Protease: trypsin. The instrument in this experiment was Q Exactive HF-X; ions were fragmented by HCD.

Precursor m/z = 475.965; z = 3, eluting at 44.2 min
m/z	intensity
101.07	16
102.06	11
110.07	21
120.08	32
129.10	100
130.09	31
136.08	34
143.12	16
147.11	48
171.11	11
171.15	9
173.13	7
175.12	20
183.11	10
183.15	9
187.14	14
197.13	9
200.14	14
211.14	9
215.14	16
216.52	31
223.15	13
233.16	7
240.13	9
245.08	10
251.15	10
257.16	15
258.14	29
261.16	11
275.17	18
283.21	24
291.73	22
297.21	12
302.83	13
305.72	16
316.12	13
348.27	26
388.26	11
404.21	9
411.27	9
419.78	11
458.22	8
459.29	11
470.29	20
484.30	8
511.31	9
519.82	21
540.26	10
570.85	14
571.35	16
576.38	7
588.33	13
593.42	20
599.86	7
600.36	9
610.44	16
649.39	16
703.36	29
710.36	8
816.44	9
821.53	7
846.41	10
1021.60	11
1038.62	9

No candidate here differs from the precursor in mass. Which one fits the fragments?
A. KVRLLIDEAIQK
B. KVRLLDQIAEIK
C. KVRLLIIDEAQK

The answer is KVRLLIDEAIQK, option A.

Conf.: 99%
Peak assignments: [(101.07, "imm. Q"), (102.06, "imm. E"), (129.10, "y1-18"), (130.09, "y1-17"), (147.11, "y1"), (211.14, "b2-17"), (257.16, "y2-18"), (258.14, "y2-17"), (275.17, "y2"), (297.21, "b5-17^2"), (305.72, "b5^2"), (316.12, "int(DEA)"), (388.26, "y3"), (411.27, "b7-17^2"), (419.78, "b7^2"), (459.29, "y4"), (470.29, "prec-17^3"), (484.30, "b8^2"), (511.31, "b9-17^2"), (519.82, "b9^2"), (588.33, "y5"), (593.42, "b5-17"), (599.86, "y10^2"), (600.36, "y10^2 13C"), (610.44, "b5"), (649.39, "y11^2"), (703.36, "y6"), (816.44, "y7"), (821.53, "b7-17"), (1021.60, "b9-17"), (1038.62, "b9")]